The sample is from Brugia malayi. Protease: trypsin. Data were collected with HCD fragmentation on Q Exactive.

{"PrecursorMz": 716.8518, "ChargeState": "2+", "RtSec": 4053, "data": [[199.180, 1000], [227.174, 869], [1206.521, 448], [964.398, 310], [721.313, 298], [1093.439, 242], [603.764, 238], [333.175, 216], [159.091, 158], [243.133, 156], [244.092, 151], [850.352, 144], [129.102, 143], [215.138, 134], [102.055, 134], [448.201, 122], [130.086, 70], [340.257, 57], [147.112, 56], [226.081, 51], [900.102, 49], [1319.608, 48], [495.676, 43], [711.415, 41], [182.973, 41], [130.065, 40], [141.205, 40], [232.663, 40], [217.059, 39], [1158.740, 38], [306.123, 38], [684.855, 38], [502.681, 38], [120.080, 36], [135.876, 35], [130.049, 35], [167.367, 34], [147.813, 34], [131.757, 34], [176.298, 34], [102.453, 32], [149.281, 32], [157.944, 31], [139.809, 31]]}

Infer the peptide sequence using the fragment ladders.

Precursor: m/z 716.8518; charge: 2+; neutral mass: 1431.689 Da.

y series, C-terminal residue first, counted from water plus a proton (19.018):
y1 147.112: +128.094 = K
y ion 333.175: +186.063 = a gap that may be W, or A + D, or E + G (this step gives no order)
y ion 448.201: +115.026 = D
y ion 721.313: +273.112 = a gap that may be C(+57.02) + L/I, or S + W (this step gives no order)
y ion 850.352: +129.039 = E
y ion 964.398: +114.046 = N
y ion 1093.439: +129.041 = E
y ion 1206.521: +113.082 = L/I
y ion 1319.608: +113.087 = L/I
Interval from the last y ion to the full peptide (MH+): 113.09 = L/I

b series, read from the N-terminus, beginning at a proton (1.007):
b2 227.174: +226.167 = tentatively L/I + L/I
b3 340.257: +113.083 = L/I

Partial sequence: LLLENE<gap 273.112>D<gap 186.063>K. I and L are not distinguished.

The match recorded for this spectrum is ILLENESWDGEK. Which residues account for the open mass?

SW weighs 273.111, for the gap of 273.112.
GE weighs 186.064, for the gap of 186.063.
Its calculated mass is 1431.688 Da, and the precursor gives 1431.689.

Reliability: 99%
Marked peaks:
ion	m/z
E immonium	102.055
y1-H2O	129.102
y1-NH3	130.086
y1	147.112
W immonium	159.091
a2	199.180
internal LE-CO	215.138
internal EN-H2O	226.081
b2	227.174
internal LE	243.133
internal EN	244.092
y3	333.175
b3	340.257
y4	448.201
y10++	603.764
y6	721.313
y7	850.352
y8	964.398
y9	1093.439
y10	1206.521
y11	1319.608